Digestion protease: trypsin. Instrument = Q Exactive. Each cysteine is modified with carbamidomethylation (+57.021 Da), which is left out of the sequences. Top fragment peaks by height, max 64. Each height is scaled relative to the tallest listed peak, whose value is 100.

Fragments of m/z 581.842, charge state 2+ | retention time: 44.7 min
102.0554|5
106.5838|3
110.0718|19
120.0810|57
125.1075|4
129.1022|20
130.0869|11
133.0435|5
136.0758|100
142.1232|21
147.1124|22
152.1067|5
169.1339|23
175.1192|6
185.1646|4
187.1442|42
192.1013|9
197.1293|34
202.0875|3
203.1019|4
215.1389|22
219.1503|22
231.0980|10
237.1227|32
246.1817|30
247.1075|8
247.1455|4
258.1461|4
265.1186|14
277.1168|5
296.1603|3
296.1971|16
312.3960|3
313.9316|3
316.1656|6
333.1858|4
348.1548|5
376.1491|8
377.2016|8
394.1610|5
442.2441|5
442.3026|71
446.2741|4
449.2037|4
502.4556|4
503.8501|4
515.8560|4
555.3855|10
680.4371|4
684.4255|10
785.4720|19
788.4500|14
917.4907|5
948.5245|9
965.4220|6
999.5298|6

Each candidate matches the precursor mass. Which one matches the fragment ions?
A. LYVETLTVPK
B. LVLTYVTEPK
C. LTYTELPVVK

Pick C, LTYTELPVVK. Matched ions (b and y): 1 for A, 1 for B and 9 for C.

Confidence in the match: very strong, 99%
Annotated peaks:
Y immonium	136.0758
y4+	442.3026
a2+	187.1442
b2-H2O+	197.1293
TY-CO internal	237.1227
y2+	246.1817
b2+	215.1389
y1+	147.1124
y1-H2O+	129.1022
y7+	785.4720
PVV internal	296.1971
TY internal	265.1186
y1-NH3+	130.0869
y6+	684.4255
TE internal	231.0980
y5+	555.3855
y8+	948.5245
TY-H2O internal	247.1075
YTE-H2O internal	376.1491
b8+	917.4907
E immonium	102.0554
YTE internal	394.1610
TE-CO internal	203.1019